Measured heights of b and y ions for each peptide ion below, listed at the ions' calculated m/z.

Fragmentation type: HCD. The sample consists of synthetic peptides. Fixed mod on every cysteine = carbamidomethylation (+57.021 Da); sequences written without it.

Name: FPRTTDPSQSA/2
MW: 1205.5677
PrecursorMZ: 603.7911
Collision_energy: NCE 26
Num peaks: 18
177.087 546 y2
305.146 136 y3
359.680 27 b6 2+
392.178 25 y4
401.230 38 b3
408.206 63 b7 2+
451.722 174 b8 2+
489.230 321 y5
515.751 469 b9 2+
530.257 56 y10 2+
559.267 479 b10 2+
603.325 643 b5
718.352 999 b6
815.405 136 b7
902.437 483 b8
962.454 42 y9
1030.495 665 b9
1059.506 25 y10

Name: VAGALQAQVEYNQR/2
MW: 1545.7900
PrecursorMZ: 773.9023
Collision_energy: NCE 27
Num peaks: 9
175.119 154 y1
299.171 353 b4
412.255 222 b5
580.284 222 y4
709.326 370 y5
808.395 273 y6
936.453 289 y7
1007.490 999 y8
1135.549 607 y9

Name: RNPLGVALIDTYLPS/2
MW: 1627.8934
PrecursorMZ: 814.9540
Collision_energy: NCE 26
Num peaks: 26
106.050 1 y1
203.103 999 y2
271.151 15 b2
316.187 107 y3
354.711 10 b7 2+
411.253 55 b8 2+
467.795 111 b9 2+
479.250 4 y4
481.288 22 b4
525.309 59 b10 2+
538.310 9 b5
575.833 239 b11 2+
580.298 3 y5
637.378 63 b6
657.364 74 b12 2+
695.325 3 y6
708.415 34 b7
713.906 53 b13 2+
762.433 9 b14 2+
821.499 75 b8
934.583 60 b9
992.530 2 y9
1049.610 39 b10
1150.658 50 b11
1313.721 126 b12
1426.805 457 b13

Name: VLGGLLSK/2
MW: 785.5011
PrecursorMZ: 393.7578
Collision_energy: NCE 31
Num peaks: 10
147.113 35 y1
213.160 140 b2
234.145 236 y2
270.181 5 b3
344.224 17 y7 2+
347.229 114 y3
460.313 22 y4
517.334 47 y5
574.356 999 y6
687.440 387 y7

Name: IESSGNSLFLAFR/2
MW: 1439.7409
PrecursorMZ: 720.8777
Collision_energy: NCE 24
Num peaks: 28
175.119 88 y1
243.134 800 b2
322.187 197 y2
330.166 151 b3
393.224 316 y3
417.198 31 b4
474.219 19 b5
484.272 9 y8 2+
506.309 233 y4
512.782 13 y9 2+
556.298 10 y10 2+
588.262 37 b6
599.814 184 y11 2+
653.377 392 y5
664.336 78 y12 2+
675.294 39 b7
766.461 189 y6
788.378 42 b8
853.493 224 y7
935.447 36 b9
967.536 135 y8
1024.557 246 y9
1048.531 29 b10
1111.589 229 y10
1119.568 23 b11
1198.621 999 y11
1266.636 6 b12
1327.664 94 y12

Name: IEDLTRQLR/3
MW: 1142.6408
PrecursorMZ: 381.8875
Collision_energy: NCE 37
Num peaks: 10
175.119 792 y1
243.134 33 b2
286.685 35 y4 2+
288.203 169 y2
337.209 139 y5 2+
393.751 999 y6 2+
416.262 352 y3
451.264 513 y7 2+
515.786 683 y8 2+
856.452 67 b7

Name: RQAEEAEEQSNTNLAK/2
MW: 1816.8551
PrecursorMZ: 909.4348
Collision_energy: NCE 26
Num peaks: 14
147.113 225 y1
218.150 498 y2
331.234 130 y3
445.277 130 y4
546.325 155 y5
614.289 202 b5
687.300 198 b12 2+
744.321 239 b13 2+
800.864 999 b14 2+
814.369 238 b7
836.382 155 b15 2+
943.412 381 b8
1071.470 237 b9
1272.545 183 b11

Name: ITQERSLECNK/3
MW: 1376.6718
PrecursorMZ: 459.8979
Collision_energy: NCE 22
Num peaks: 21
147.113 4 y1
215.139 110 b2
261.156 2 y2
314.674 5 b5 2+
343.198 1 b3
358.190 4 b6 2+
414.732 4 b7 2+
421.186 10 y3
453.727 17 y7 2+
479.254 2 b8 2+
518.248 70 y8 2+
550.229 20 y4
559.269 1 b9 2+
582.277 695 y9 2+
616.290 3 b10 2+
632.801 999 y10 2+
663.313 3 y5
715.373 4 b6
750.345 5 y6
828.457 1 b7
957.500 1 b8

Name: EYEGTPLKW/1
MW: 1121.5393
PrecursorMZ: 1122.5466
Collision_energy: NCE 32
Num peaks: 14
293.113 81 b2
333.192 724 y2
422.156 54 b3
446.276 81 y3
479.177 40 b4
543.329 999 y4
580.225 78 b5
644.377 64 y5
677.278 52 b6
701.398 88 y6
790.362 75 b7
830.441 75 y7
918.457 89 b8
993.504 35 y8

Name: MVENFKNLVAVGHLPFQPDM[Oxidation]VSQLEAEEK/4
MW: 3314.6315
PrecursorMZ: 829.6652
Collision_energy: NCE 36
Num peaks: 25
147.113 218 y1
231.116 273 b2
276.155 350 y2
405.198 97 y3
474.202 48 b4
476.235 456 y4
605.278 390 y5
621.270 173 b5
696.322 172 y12 2+
718.362 526 y6
720.377 608 b13 2+
749.365 59 b6
776.919 311 b14 2+
846.420 245 y7
863.408 99 b7
898.979 242 b16 2+
933.452 999 y8
963.009 221 b17 2+
976.492 211 b8
1032.521 336 y9
1069.049 69 b19 2+
1146.598 73 b10
1245.666 83 b11
1302.688 82 b12
1552.830 192 b14

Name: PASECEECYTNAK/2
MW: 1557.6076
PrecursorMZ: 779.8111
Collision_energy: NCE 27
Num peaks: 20
147.113 238 y1
169.097 892 b2
218.150 307 y2
256.129 386 b3
332.193 297 y3
385.172 358 b4
433.241 318 y4
545.202 123 b5
596.304 144 y5
674.245 168 b6
756.334 294 y6
803.288 151 b7
885.377 384 y7
963.318 142 b8
1014.420 393 y8
1174.450 651 y9
1227.429 148 b10
1303.493 323 y10
1390.525 999 y11
1461.562 360 y12

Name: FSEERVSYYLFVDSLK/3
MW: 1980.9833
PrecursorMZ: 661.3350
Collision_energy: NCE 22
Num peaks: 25
147.113 44 y1
235.108 125 b2
260.197 27 y2
354.700 94 y6 2+
411.242 108 y7 2+
418.201 40 b7 2+
462.256 142 y4
492.774 136 y8 2+
499.733 175 b8 2+
561.324 328 y5
574.305 31 y9 2+
581.264 361 b9 2+
637.806 322 b10 2+
708.393 999 y6
711.340 111 b11 2+
809.927 89 y13 2+
821.477 526 y7
835.394 41 b7
874.449 523 y14 2+
917.965 355 y15 2+
984.540 163 y8
998.458 261 b8
1147.603 31 y9
1161.521 287 b9
1274.605 106 b10